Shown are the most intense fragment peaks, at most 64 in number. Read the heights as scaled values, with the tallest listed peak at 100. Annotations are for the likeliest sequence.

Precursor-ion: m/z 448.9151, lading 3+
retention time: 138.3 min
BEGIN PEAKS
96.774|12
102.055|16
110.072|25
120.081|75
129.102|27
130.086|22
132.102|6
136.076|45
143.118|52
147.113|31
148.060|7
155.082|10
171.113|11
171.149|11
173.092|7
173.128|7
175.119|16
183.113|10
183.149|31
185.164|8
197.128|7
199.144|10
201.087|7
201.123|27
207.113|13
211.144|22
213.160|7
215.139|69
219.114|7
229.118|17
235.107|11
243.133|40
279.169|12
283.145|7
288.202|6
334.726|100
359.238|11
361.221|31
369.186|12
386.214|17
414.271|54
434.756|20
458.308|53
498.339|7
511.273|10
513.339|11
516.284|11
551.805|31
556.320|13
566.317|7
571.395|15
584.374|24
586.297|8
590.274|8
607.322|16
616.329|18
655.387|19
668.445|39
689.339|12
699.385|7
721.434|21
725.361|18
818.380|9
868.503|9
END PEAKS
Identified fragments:
immonium E: 102.06
immonium H: 110.07
immonium F: 120.08
y1-H2O: 129.10
y1-NH3: 130.09
immonium Y: 136.08
internal-AV-CO: 143.12
y1: 147.11
internal-PG: 155.08
internal-AV: 171.11
internal-EA-CO: 173.09
internal-VP: 197.13
internal-EA: 201.09
internal-AY-CO: 207.11
a2: 215.14
internal-AY: 235.11
b2: 243.13
y7++: 361.22
y4: 414.27
y8++: 434.76
y5: 513.34
y9++: 516.28
y10++: 551.81
y6: 584.37
y11-H2O++: 607.32
y11++: 616.33
y7: 721.43
y8: 868.50
Rank 1: LEAYFHAVPGLK
Confidence in the match: 0.50
Lower-ranked matches: LEAYFHAVPGIK - 0.50
These differ only by I and L, which have the same mass.
Precursor neutral mass: 1343.723 Da

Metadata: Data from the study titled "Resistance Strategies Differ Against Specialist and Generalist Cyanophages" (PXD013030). Recorded for this sample: organism: Synechococcus; treatment: cyanophage infection. Digestion protease: trypsin. Recorded with HCD fragmentation (instrument: Q Exactive).